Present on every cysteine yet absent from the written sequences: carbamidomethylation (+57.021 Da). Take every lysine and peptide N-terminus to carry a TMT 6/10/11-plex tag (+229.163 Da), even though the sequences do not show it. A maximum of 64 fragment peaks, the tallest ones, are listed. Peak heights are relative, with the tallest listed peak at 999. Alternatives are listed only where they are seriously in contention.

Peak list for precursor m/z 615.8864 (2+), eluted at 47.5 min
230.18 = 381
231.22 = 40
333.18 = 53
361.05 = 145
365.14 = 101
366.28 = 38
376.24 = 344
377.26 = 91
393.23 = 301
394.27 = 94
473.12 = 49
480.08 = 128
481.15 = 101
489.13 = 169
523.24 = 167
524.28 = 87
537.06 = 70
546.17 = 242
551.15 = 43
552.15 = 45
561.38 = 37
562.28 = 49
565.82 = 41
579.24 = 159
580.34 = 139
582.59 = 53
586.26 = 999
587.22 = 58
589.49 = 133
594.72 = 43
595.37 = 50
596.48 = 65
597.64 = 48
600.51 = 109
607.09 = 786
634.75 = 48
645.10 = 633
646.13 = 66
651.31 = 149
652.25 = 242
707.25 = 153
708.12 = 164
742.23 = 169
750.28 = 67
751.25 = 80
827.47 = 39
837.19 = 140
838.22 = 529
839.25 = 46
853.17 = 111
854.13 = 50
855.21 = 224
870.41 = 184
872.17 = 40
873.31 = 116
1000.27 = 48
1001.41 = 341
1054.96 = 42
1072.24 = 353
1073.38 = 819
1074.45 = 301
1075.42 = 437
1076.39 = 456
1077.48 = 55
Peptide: MQGVPLK (prob. 95%)
Elemental formula: C50[13C]8H101N11[15N]2O13S; Monoisotopic mass: 1229.7572 Da; Share of listed intensity explained: 36%; Cleavages seen: 5 of 6; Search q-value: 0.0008; From protein: DNA-binding protein SATB1 (Satb1, Q60611); Protein positions: 52-58; Species: Mus musculus; Observed mass: 1229.758 Da; Residues whose order the peaks leave open: Q2-G3
Peak identities: 586.26 = y3, 607.09 = prec-18^2, 645.10 = b4, 376.24 = y1, 546.17 = b3, 855.21 = b6, 870.41 = y6, 489.13 = b2 or y2, 742.23 = b5, 361.05 = b1, 377.26 = y1 iso1, 646.13 = b4 iso1, 587.22 = y3 iso1, 333.18 = a1

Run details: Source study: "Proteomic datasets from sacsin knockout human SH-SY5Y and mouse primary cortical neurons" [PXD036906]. The specimen is from Mus musculus. The peptides come from proteins digested with trypsin. For these spectra the fragmentation method was CID. Fragments were measured at unit resolution, so match them within 0.5 m/z.